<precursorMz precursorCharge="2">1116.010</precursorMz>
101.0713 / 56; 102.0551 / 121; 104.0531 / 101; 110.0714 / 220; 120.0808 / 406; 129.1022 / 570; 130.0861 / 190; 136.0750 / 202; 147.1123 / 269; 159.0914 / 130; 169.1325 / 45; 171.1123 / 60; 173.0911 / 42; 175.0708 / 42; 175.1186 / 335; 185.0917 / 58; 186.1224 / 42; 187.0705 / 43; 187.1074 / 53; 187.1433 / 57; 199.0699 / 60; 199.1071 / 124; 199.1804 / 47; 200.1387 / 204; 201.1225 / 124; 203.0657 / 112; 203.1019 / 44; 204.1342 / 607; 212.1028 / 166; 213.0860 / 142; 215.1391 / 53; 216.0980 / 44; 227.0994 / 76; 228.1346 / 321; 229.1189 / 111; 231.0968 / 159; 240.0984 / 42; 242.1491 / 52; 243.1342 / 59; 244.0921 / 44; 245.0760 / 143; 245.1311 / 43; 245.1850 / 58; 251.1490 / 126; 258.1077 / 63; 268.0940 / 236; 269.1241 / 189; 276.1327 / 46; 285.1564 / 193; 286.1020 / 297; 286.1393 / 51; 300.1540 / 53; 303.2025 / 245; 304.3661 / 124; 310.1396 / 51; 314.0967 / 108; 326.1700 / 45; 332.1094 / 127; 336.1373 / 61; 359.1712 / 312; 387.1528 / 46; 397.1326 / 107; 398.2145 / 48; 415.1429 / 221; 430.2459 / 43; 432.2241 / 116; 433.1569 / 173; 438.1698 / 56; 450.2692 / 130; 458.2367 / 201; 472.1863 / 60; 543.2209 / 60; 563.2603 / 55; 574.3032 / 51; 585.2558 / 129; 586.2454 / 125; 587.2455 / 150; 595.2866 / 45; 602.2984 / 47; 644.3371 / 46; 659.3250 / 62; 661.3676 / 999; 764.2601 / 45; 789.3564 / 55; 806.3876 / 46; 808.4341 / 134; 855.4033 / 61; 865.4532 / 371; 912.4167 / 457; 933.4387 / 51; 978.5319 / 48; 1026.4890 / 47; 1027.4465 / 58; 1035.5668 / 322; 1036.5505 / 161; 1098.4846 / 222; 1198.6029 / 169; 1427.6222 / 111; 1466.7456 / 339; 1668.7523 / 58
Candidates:
- NIGFMLQDDVADGPYYRQE, 99%
Monoisotopic mass: 2230.0001 Da | Cleavages seen: 10 of 18 | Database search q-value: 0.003 | Cleavage: one end was not made by the enzyme
Labelled peaks:
mz,ion
101.07,immonium Q
102.06,immonium E
104.05,immonium M
120.08,immonium F
136.08,immonium Y
200.14,a2
228.13,b2
258.11,y2-H2O
285.16,b3
432.22,b4
563.26,b5
595.29,y4
659.33,b6-NH3
855.40,y6
912.42,y7
1027.45,y8
1098.48,y9
1427.62,y12
1668.75,y14

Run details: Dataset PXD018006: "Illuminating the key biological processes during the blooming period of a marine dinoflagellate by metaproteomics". The analysed material came from Prorocentrum donghaiense. Sample conditions: material: cells (field phytoplankton); setting: coastal sea, dinoflagellate bloom area; extract: tryptic peptides, high-pH reversed-phase fraction. The digestion used trypsin. How were the spectra acquired? On Q Exactive HF, using HCD.